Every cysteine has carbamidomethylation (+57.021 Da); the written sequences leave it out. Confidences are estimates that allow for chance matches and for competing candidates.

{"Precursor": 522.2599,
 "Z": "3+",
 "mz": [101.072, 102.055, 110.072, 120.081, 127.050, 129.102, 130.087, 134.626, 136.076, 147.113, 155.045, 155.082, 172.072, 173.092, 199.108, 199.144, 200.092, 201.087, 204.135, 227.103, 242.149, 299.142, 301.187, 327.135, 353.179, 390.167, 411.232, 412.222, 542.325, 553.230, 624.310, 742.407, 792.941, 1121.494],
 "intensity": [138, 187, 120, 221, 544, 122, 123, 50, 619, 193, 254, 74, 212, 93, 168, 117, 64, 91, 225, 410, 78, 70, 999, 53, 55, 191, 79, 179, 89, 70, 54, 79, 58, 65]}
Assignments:
147.113	y1 +K
204.135	y2 +G
301.187	y3 +P
542.325	y5 +IQ
742.407	y7 +AE
172.072	b2 +GN
129.102	y1-H2O
130.087	y1-NH3
411.232	y4-H2O
412.222	y4-NH3
155.045	b2-NH3
155.082	int. PG
173.092	int. AE-CO
199.108	int. PE-CO
201.087	int. AE
227.103	int. PE
242.149	int. IQ
299.142	int. YY-CO
327.135	int. YY
390.167	int. PEY
553.230	int. PEYY
101.072	immonium Q
102.055	immonium E
136.076	immonium Y
Leading candidate: GNPEYYVAEIQPGK [90%]
Chemical formula: C71H105N17O23
Monoisotopic mass: 1563.7569 Da
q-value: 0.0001
From protein: Large ribosomal subunit protein uL16 (rplP, Q0K626)
Organism: Cupriavidus necator
Residues the ladder does not order: G1-N2, P3-V7, A8-E9, I10-Q11

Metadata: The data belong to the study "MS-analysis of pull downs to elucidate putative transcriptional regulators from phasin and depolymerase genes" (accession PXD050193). Taxonomy: Cupriavidus necator H16. The sample: strain: Re2058/pCB113 (derived from H16); material: promoter pull-down eluate from crude protein extract; medium: mineral salts medium with canola oil and urea; treatment: promoter DNA pull-down. Digest: trypsin. Run on Q Exactive HF. Peaks come from MaxQuant's processed lists, in which most multiply charged fragments are given as 1+.